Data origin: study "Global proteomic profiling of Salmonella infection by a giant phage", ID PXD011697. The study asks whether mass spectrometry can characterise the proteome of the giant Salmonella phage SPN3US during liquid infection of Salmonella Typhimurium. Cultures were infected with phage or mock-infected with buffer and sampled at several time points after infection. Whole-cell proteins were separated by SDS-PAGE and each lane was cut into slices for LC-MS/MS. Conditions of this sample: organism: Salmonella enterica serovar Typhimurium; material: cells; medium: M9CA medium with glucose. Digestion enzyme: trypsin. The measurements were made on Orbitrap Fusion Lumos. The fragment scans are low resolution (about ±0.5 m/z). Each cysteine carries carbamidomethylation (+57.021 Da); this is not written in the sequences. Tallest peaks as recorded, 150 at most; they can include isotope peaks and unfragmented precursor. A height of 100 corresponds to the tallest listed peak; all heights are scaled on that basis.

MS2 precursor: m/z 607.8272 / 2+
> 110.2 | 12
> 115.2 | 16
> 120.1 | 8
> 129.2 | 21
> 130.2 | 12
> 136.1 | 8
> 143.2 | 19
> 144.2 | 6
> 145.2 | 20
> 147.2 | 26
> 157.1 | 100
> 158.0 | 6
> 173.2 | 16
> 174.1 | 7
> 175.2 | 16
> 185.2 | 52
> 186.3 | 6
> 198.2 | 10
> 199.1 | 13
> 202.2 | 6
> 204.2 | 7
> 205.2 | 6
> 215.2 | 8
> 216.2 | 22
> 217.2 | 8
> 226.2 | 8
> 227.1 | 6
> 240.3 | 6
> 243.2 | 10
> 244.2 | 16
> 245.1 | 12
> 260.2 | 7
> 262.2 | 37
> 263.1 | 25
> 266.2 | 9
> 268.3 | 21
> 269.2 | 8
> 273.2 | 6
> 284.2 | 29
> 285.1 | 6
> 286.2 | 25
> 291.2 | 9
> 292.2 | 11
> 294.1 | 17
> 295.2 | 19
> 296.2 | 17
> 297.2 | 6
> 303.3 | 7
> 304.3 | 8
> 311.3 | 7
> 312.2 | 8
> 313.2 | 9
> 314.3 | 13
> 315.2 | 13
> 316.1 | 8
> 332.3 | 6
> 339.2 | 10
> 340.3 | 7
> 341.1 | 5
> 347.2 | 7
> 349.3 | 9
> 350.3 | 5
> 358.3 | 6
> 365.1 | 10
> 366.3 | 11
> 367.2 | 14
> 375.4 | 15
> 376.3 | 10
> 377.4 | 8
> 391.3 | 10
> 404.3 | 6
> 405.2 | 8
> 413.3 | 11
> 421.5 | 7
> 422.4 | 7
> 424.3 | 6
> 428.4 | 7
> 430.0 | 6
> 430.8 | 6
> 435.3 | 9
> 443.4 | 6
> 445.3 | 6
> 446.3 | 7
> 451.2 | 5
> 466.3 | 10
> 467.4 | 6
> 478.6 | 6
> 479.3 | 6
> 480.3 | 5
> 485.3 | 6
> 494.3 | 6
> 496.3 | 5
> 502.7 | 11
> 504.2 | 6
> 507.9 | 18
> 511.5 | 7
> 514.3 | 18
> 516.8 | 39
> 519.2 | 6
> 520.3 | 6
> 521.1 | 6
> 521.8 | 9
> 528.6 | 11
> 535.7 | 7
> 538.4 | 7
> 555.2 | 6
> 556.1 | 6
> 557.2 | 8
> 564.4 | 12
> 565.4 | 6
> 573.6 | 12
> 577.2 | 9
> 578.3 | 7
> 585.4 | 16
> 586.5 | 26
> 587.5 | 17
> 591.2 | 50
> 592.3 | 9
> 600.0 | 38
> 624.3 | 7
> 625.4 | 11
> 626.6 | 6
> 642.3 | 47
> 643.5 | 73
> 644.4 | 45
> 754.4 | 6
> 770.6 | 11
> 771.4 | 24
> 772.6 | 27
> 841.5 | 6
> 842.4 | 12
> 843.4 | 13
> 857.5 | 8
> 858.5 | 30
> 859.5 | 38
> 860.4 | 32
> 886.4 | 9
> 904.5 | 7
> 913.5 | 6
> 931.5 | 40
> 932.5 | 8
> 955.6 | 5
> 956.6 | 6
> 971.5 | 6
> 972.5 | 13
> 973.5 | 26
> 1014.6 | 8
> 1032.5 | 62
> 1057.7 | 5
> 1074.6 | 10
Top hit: AATNSQGPLISR
Chance of being right: 90%
Runners-up: none in contention
PTMs: none
Molecular formula: C50H87N17O18
Theoretical neutral mass: 1213.6415 Da
Precursor error: -1.4 ppm
Intensity explained: 18%
Backbone bonds with an ion: 9 of 11
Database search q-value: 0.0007
Stretches of unproven order: P8-L9
Ions assigned: 115.2 = a_2 | 143.2 = b_2 | 157.1 = y_1-H2O | 175.2 = y_1 | 216.2 = a_3 | 226.2 = b_3-H2O | 244.2 = b_3 | 262.2 = y_2 | 375.4 = y_3 | 445.3 = b_5 | 555.2 = b_6-H2O | 585.4 = y_5 | 624.3 = y_6-H2O | 625.4 = y_6-NH3 | 642.3 = y_6 | 770.6 = y_7 | 857.5 = y_8 | 971.5 = y_9